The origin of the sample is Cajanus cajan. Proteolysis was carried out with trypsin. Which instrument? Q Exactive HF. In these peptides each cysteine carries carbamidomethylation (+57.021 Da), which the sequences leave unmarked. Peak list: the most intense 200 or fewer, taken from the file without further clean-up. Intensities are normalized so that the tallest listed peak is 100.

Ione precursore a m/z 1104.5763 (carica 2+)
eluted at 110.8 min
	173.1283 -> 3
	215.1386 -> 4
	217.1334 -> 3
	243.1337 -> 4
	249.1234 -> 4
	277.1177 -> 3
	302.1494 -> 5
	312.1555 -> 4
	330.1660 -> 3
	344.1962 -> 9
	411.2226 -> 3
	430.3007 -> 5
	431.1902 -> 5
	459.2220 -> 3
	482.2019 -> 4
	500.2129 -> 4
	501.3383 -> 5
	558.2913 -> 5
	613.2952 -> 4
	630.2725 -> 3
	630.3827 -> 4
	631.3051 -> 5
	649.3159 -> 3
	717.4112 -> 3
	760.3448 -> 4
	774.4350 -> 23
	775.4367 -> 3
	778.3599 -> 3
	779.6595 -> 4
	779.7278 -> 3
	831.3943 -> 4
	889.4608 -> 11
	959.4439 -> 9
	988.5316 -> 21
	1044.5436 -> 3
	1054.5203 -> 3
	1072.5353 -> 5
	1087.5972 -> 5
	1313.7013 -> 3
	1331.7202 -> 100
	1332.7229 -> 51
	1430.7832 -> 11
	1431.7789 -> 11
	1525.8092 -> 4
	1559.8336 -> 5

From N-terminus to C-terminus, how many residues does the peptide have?
21 residues long.

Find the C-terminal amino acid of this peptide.
That is lysine (K).

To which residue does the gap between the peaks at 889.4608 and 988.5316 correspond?
Measured gap 99.0708 versus residue mass 99.0684: a match to valine (V).

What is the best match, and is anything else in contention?
EFATSLEVPFVVDGSEAGLLK
Probability correct: 99%

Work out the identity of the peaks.
* 215.1386 = internal-LE-CO
* 243.1337 = internal-LE
* 249.1234 = a2
* 277.1177 = b2
* 312.1555 = internal-SLE-H2O
* 330.1660 = internal-SLE
* 344.1962 = internal-VPF
* 430.3007 = y4
* 431.1902 = b4-H2O
* 501.3383 = y5
* 558.2913 = internal-PFVVD
* 630.3827 = y6
* 631.3051 = b6-H2O
* 649.3159 = b6
* 717.4112 = y7
* 760.3448 = b7-H2O
* 774.4350 = y8
* 775.4367 = y8 isotope
* 778.3599 = b7
* 889.4608 = y9
* 988.5316 = y10
* 1087.5972 = y11
* 1313.7013 = y13-H2O
* 1331.7202 = y13
* 1332.7229 = y13 isotope
* 1430.7832 = y14
* 1431.7789 = y14 isotope
* 1559.8336 = y15